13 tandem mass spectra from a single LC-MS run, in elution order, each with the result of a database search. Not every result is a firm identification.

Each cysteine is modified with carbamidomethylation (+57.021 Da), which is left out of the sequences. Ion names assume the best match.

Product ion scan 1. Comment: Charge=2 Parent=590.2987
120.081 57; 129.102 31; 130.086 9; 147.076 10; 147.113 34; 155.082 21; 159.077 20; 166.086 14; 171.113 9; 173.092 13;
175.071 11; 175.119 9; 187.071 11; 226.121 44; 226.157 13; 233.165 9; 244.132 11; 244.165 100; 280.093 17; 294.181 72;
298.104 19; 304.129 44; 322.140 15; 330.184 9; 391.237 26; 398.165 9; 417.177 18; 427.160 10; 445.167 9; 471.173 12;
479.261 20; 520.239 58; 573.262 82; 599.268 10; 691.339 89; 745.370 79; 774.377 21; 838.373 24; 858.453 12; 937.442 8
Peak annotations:
| m/z | ion |
|---|---|
| 120.08 | immonium F |
| 129.10 | y1-H2O+ |
| 130.09 | y1-NH3+ |
| 147.08 | a2+ |
| 147.11 | y1+ |
| 175.07 | b2+ |
| 304.13 | b3-H2O+ |
| 322.14 | b3+ |
| 471.17 | int PEDE |
| 599.27 | int PEDEK |
| 745.37 | y6+ |
| 858.45 | y7+ |
Candidates:
* SSFLPEDEKK (0.90)

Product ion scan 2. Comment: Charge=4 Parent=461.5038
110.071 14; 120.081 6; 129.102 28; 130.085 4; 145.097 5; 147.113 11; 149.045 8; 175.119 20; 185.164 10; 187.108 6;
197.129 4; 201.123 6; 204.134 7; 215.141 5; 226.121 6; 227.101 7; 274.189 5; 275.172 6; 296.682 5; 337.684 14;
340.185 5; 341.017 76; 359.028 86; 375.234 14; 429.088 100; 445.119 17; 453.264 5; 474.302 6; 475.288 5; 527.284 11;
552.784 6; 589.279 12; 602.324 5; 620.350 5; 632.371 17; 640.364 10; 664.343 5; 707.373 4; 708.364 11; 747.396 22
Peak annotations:
| m/z | ion |
|---|---|
| 145.10 | a2+ |
| 175.12 | y1+ |
| 274.19 | y2+ |
| 340.19 | int PEI |
| 375.23 | y3+ |
| 474.30 | y4+ |
| 527.28 | b5+ |
| 552.78 | y10++ |
| 602.32 | y11++ |
| 632.37 | y6+ |
| 640.36 | b6+ |
| 747.40 | y7+ |
Candidates:
* TAKPEIVDNKDGTVTVR (0.99)

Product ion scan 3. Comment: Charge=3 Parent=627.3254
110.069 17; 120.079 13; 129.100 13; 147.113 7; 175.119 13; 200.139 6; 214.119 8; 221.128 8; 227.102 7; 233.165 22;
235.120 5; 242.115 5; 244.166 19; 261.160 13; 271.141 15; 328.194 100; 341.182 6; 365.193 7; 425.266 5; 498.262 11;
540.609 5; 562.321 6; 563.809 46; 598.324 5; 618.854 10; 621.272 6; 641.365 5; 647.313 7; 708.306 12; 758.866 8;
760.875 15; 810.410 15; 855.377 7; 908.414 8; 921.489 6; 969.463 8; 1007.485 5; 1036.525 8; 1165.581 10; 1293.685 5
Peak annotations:
| m/z | ion |
|---|---|
| 110.07 | immonium H |
| 120.08 | immonium F |
| 175.12 | y1+ |
| 214.12 | int VGG |
| 233.17 | a2+ |
| 261.16 | b2+ |
| 425.27 | y3+ |
| 540.61 | y14+++ |
| 562.32 | y4+ |
| 647.31 | y10++ |
| 760.88 | y13++ |
| 810.41 | y14++ |
Candidates:
* LFVGGIKEDTEEHHLR (0.45)
* IFVGGIKEDTEEHHLR (0.45)
Mass alone cannot separate the I and L versions.

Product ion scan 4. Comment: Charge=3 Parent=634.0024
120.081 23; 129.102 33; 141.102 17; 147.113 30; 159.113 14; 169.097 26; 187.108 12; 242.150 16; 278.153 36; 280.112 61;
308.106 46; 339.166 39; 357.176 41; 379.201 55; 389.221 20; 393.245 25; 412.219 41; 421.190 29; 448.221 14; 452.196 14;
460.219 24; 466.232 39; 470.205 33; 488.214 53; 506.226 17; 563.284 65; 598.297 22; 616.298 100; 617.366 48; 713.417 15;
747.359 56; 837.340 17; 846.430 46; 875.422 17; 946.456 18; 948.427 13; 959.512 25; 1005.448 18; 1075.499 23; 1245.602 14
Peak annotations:
| m/z | ion |
|---|---|
| 129.10 | y1-H2O+ |
| 147.11 | y1+ |
| 875.42 | y7+ |
| 946.46 | y8+ |
| 1075.50 | y9+ |
| 1245.60 | y11+ |
Candidates:
* KILNSVGIEADDDRLNK (0.90)
Looks chimeric with: CFIVGADNVGSK (2+, m/z 633.81): b2+ 308.11, b3+ 421.19, y8+ 747.36, y9+ 846.43, y10+ 959.51

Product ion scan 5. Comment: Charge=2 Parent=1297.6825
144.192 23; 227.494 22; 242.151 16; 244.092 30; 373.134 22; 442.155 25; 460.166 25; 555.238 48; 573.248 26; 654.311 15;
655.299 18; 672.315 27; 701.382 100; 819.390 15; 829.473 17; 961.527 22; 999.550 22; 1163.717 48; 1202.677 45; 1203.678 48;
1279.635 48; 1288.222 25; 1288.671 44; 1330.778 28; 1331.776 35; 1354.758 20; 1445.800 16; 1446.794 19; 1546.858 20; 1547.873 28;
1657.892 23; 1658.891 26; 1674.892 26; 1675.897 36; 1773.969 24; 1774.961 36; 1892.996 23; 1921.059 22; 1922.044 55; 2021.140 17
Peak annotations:
| m/z | ion |
|---|---|
| 242.15 | b3+ |
| 1163.72 | y11+ |
| 1288.67 | p-H2O++ |
| 1547.87 | y15-NH3+ |
| 1921.06 | y19-H2O+ |
Candidates:
* AVAAASGGAGDAMESGKPGPVQVVLVQK (0.60)
* another sequence or form (0.40)

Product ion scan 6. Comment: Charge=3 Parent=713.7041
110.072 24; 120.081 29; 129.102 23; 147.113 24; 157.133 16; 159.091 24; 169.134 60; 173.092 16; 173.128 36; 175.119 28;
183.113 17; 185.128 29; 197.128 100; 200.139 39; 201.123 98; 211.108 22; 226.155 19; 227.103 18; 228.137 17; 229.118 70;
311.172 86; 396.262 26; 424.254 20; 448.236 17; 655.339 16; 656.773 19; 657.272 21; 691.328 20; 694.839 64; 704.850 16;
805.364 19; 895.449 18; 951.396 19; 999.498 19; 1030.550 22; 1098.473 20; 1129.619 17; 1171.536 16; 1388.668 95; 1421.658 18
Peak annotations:
| m/z | ion |
|---|---|
| 129.10 | y1-H2O+ |
| 147.11 | y1+ |
| 200.14 | y2-H2O+ |
| 201.12 | a2+ |
| 211.11 | b2-H2O+ |
| 229.12 | b2+ |
| 311.17 | int PVN |
| 424.25 | int PVNI |
| 694.84 | y12++ |
| 1030.55 | b10-H2O+ |
| 1388.67 | y12+ |
Candidates:
* EVVPVNIPEAQEEMKEVAK (0.60)
* another sequence or form (0.40)

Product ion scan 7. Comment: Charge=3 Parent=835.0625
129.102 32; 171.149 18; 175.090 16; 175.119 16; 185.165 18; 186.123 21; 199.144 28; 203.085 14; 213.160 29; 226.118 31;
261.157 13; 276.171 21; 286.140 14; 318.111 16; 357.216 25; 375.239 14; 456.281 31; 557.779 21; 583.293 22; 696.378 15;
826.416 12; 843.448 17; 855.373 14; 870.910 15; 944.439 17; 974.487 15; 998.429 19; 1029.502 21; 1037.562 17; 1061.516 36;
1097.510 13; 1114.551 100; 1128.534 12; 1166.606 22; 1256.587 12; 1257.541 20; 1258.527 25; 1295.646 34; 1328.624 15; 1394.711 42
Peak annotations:
| m/z | ion |
|---|---|
| 129.10 | y1-H2O+ |
| 175.09 | a2+ |
| 203.09 | b2+ |
| 261.16 | y2+ |
| 318.11 | b3+ |
| 583.29 | y5+ |
| 696.38 | y6+ |
| 826.42 | y7-NH3+ |
| 843.45 | y7+ |
| 974.49 | y8+ |
| 1061.52 | y9+ |
Candidates:
* MADPQSIQESQNLSMFLANHNK (0.90)

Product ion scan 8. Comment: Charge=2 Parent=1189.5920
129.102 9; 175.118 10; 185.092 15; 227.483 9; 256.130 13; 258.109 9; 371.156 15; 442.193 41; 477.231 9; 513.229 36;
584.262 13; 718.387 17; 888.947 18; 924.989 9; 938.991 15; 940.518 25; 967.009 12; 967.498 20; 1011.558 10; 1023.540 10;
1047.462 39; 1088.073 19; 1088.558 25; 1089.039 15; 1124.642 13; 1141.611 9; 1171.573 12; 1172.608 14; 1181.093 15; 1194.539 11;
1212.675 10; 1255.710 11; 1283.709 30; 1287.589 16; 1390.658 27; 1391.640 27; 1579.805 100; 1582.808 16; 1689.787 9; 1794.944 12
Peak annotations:
| m/z | ion |
|---|---|
| 175.12 | y1+ |
| 185.09 | b2+ |
| 256.13 | b3+ |
| 258.11 | int AAD |
| 371.16 | b4+ |
| 442.19 | b5+ |
| 513.23 | b6+ |
| 584.26 | b7+ |
| 940.52 | y10+ |
| 1011.56 | y11+ |
| 1088.56 | y23-H2O++ |
| 1089.04 | y23-NH3++ |
| 1124.64 | y12+ |
| 1181.09 | p-NH3++ |
| 1579.81 | y16+ |
| 1794.94 | y18+ |
Candidates:
* (+42.01)-AAADAAASKPNEDLAPAAEALAAAR (0.90)

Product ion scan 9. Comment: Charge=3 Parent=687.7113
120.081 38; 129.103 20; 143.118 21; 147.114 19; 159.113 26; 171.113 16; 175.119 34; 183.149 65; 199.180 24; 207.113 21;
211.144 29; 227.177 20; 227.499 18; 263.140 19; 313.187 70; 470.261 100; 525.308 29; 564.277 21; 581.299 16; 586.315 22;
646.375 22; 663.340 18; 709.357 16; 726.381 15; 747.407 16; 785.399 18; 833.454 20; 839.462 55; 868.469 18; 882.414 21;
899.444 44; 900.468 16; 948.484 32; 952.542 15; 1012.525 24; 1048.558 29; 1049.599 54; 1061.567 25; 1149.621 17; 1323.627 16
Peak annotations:
| m/z | ion |
|---|---|
| 129.10 | y1-H2O+ |
| 143.12 | a2+ |
| 147.11 | y1+ |
| 171.11 | b2+ |
| 183.15 | int LP-CO |
| 199.18 | int IL-CO |
| 211.14 | int LP |
| 227.18 | int IL |
| 470.26 | y4+ |
| 525.31 | y9++ |
| 581.30 | y5-NH3+ |
| 709.36 | y6-NH3+ |
| 726.38 | y6+ |
| 785.40 | b7+ |
| 839.46 | y7+ |
| 882.41 | b8-NH3+ |
| 899.44 | b8+ |
| 952.54 | y8+ |
| 1012.53 | b9+ |
| 1049.60 | y9+ |
Candidates:
* GLDKLEENLPILQQPPEK (0.99)

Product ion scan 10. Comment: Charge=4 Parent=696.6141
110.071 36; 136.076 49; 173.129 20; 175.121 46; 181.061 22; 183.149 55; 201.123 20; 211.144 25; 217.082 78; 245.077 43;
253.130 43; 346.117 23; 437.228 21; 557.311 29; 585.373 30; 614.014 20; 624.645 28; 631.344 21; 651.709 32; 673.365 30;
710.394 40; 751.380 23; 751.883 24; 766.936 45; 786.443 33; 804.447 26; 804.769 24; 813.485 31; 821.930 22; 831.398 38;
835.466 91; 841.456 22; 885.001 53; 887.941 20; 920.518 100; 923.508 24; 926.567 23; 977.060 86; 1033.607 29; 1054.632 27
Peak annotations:
| m/z | ion |
|---|---|
| 110.07 | immonium H |
| 175.12 | y1+ |
| 217.08 | a2+ |
| 245.08 | b2+ |
| 346.12 | int GGCA |
| 557.31 | y14+++ |
| 614.01 | y16+++ |
| 651.71 | y17+++ |
| 710.39 | y12++ |
| 766.94 | y13++ |
| 804.45 | y22+++ |
| 835.47 | y14++ |
| 885.00 | y15++ |
| 920.52 | y16++ |
| 977.06 | y17++ |
| 1033.61 | y18++ |
Candidates:
* DEQGGCAILAVHLNTLLGERPVQHR (0.90)

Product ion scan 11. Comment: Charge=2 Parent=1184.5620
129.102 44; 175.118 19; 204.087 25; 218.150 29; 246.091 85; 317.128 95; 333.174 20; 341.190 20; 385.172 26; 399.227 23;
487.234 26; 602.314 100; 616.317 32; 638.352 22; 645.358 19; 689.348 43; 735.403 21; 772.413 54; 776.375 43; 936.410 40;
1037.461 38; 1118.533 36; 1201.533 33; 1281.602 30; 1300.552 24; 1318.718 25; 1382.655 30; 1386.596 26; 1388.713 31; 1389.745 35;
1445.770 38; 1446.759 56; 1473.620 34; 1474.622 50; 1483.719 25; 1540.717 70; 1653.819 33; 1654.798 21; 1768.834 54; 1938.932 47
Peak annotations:
| m/z | ion |
|---|---|
| 129.10 | y1-H2O+ |
| 246.09 | b2+ |
| 317.13 | b3+ |
| 341.19 | y3+ |
| 399.23 | int IGID |
| 487.23 | b5+ |
| 616.32 | y5+ |
| 772.41 | y7+ |
| 1118.53 | y10+ |
| 1281.60 | y11+ |
| 1382.66 | y12+ |
| 1483.72 | y13+ |
| 1540.72 | y14+ |
| 1653.82 | y15+ |
| 1768.83 | y16+ |
| 1938.93 | y18+ |
Candidates:
* NMAIGIDLGTTYSCVGVFQHGK (0.90)

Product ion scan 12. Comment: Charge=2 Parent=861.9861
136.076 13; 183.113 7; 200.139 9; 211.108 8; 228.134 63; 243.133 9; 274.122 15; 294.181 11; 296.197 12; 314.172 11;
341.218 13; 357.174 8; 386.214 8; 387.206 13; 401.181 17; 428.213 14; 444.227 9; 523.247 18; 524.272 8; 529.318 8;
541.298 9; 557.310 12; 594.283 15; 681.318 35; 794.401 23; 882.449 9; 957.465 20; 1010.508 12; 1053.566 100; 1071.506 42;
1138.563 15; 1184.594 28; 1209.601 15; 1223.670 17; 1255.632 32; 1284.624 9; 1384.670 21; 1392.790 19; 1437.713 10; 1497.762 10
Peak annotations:
| m/z | ion |
|---|---|
| 274.12 | b2+ |
| 387.21 | b3+ |
| 444.23 | int CLLG |
| 529.32 | a5+ |
| 557.31 | b5+ |
| 1053.57 | y11+ |
| 1223.67 | y13+ |
Candidates:
* LCLLGIPTPGSGLTAPR (0.90)
Looks chimeric with: LNLEAINYLSAGGDFK (2+, m/z 862.95): b2+ 228.13, y2+ 294.18, b3+ 341.22, y5+ 523.25, b5+ 541.30, y6+ 594.28, y7+ 681.32, y8+ 794.40, y9+ 957.47, y10+ 1071.51, y11+ 1184.59, y12+ 1255.63, y13+ 1384.67, y14+ 1497.76

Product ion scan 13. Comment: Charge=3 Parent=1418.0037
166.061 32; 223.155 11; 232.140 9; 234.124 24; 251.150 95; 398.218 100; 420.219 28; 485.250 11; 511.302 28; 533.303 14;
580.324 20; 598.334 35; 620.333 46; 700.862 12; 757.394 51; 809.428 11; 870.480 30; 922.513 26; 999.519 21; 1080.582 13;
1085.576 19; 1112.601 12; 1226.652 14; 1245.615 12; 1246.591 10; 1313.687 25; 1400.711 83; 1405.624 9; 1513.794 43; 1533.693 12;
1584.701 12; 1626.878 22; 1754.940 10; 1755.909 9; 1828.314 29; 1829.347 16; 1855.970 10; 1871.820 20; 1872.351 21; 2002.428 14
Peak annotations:
| m/z | ion |
|---|---|
| 223.16 | a2+ |
| 232.14 | y2+ |
| 251.15 | b2+ |
| 398.22 | b3+ |
| 420.22 | y4+ |
| 485.25 | int HFIS |
| 511.30 | b4+ |
| 533.30 | y5+ |
| 580.32 | b5-H2O+ |
| 598.33 | b5+ |
| 620.33 | y6+ |
| 700.86 | y13++ |
| 757.39 | y7+ |
| 809.43 | b7+ |
| 870.48 | y8+ |
| 922.51 | b8+ |
| 999.52 | y9+ |
| 1085.58 | b9+ |
| 1112.60 | y10+ |
| 1226.65 | y11+ |
| 1245.62 | b10+ |
| 1313.69 | y12+ |
| 1400.71 | y13+ |
| 1513.79 | y14+ |
| 1533.69 | b13+ |
| 1626.88 | y15+ |
| 1754.94 | y16+ |
| 1855.97 | y17+ |
| 2002.43 | b37-NH3++ |
Candidates:
* IHFISPNIYCCGAGTAADTDMTTQLISSNLELHSLSTGR (0.99)

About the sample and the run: The material is from Bos taurus. Recorded for this sample: strain: Holstein; material: rumen epithelium. The protease here was trypsin. The mass spectrometer used was Q Exactive HF, with HCD as the fragmentation method.